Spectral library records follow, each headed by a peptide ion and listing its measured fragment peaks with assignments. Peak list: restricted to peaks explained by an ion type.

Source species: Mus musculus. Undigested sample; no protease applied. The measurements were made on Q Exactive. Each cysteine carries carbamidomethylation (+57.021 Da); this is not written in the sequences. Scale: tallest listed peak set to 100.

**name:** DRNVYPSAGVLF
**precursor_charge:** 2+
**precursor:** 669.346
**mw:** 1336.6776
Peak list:
- 120.0809=55 [immonium F]
- 136.0755=25 [immonium Y]
- 166.0861=10 [y1]
- 185.0919=3 [PS internal]
- 228.1337=3 [AGV internal]
- 279.1699=27 [y2]
- 313.1508=4 [PSAG internal]
- 412.2193=4 [PSAGV internal]
- 485.2482=6 [b4]
- 525.3047=7 [PSAGVL internal]
- 620.3143=7 [a5]
- 648.3082=35 [b5]
- 832.3942=6 [b7]
- 885.4233=9 [b8-H2O]
- 903.4271=12 [b8]
- 932.4617=9 [a9]
- 960.4515=100 [b9]
- 1031.5247=48 [a10]
- 1059.5203=82 [b10]
- 1144.6042=6 [a11]
- 1172.5968=7 [b11]
$$$$
Posterior probability: 99%